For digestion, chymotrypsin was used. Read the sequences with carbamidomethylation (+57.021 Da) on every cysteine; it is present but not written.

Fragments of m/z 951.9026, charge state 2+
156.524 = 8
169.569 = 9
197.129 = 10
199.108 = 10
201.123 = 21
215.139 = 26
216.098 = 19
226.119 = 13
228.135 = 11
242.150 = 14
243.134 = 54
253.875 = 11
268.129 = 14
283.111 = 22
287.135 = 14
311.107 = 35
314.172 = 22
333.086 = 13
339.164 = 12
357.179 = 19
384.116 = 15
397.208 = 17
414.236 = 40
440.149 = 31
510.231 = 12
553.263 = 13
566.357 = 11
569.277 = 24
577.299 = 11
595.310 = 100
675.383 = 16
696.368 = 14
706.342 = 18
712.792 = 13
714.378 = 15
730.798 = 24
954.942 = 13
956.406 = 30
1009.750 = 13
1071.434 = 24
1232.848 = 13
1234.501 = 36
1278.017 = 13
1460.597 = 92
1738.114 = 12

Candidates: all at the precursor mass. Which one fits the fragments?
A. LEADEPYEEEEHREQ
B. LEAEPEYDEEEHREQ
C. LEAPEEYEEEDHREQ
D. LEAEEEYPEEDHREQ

It's B: LEAEPEYDEEEHREQ.

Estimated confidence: 0.99
Assigned peaks:
1460.60: y11
243.13: b2
1234.50: y9
956.41: y7
215.14: a2
569.28: y4
1071.43: y8
730.80: y11^2
314.17: b3